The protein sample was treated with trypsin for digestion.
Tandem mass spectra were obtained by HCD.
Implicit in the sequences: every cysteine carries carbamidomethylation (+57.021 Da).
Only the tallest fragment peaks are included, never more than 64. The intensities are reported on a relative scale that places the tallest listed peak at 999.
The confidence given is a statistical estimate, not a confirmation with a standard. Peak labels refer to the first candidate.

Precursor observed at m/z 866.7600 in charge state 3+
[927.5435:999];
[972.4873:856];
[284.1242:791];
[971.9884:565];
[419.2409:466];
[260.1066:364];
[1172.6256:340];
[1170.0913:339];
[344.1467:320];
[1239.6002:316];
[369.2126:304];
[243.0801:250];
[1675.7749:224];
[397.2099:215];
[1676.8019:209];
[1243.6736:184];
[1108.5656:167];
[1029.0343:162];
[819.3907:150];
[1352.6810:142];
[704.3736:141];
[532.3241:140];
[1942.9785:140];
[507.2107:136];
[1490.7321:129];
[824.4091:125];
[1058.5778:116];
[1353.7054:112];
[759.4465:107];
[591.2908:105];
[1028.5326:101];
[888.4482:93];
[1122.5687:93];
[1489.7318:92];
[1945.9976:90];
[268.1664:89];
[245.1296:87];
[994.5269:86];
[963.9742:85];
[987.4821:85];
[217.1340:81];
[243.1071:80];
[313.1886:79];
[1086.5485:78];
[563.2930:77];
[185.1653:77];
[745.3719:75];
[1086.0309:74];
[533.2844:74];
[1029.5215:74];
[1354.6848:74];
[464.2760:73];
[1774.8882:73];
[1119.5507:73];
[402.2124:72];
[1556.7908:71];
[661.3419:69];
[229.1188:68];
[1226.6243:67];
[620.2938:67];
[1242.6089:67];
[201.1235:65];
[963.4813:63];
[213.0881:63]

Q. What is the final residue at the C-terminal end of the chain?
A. Arginine [R].

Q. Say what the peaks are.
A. b2-17 243.0801, b2 260.1066, int(PAV) 268.1664, int(PAD) 284.1242, int(PADI) 397.2099, y4 533.2844, int(PAVGEH) 591.2908, y10^2 620.2938, y5 661.3419, y12^2 745.3719, b8 824.4091, y17-17^2 963.4813, y17^2 971.9884, y17^2 iso1 972.4873, y8 994.5269, y18^2 1028.5326, y18^2 iso1 1029.0343, y19^2 1086.0309, y9 1108.5656, y21^2 1170.0913, y10 1239.6002, y11 1352.6810, y12 1489.7318, b14 1490.7321, y14 1675.7749, b17 1774.8882, y17 1942.9785

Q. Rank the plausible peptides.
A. MQPADIPAVGEHIMNGLYQIMNR, probability 0.99

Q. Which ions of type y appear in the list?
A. y4, y5, y8, y9, y10, y11, y12, y14, y17, y18, y19 and y21.

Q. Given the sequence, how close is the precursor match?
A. The error is +1.1 ppm relative to the theoretical m/z of 866.7590.

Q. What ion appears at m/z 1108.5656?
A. What appears at m/z 1108.5656 is y9, namely the last 9 residues (NGLYQIMNR), charge 1+.

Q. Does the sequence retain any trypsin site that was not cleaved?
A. No site was missed.